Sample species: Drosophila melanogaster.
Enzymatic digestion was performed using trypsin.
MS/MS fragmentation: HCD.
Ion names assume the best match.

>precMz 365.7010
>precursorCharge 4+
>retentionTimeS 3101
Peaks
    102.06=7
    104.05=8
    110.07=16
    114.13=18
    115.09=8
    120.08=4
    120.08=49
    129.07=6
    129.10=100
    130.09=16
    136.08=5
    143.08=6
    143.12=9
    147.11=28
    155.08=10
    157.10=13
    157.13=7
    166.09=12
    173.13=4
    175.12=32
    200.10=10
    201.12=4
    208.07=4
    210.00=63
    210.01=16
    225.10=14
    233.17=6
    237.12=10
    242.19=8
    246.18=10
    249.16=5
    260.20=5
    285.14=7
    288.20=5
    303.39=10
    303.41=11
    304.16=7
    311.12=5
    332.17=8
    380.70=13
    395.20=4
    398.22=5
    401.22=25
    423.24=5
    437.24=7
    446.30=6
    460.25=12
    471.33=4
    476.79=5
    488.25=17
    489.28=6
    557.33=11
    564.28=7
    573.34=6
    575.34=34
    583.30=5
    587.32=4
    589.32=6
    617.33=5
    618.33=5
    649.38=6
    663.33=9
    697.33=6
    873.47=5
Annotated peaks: {"175.12": "y1 +R", "304.16": "y2 +E", "401.22": "y3 +P", "488.25": "y4 +S", "587.32": "y5 +V", "225.10": "b2 +SH", "663.33": "b6", "332.17": "b6(2+)", "380.70": "b7(2+) +P", "873.47": "b8 +L", "437.24": "b8(2+)", "102.06": "imm(E)", "110.07": "imm(H)"}
Peptide call: SHGPRQPLVSPER [99%]
Mods: none
Molecular formula: C62H102N22O19
Mass error: +3.9 ppm
Intensity explained: 21%
Organism: Drosophila melanogaster
Observed mass: 1458.775 Da
Peptide ends: one end was not made by the enzyme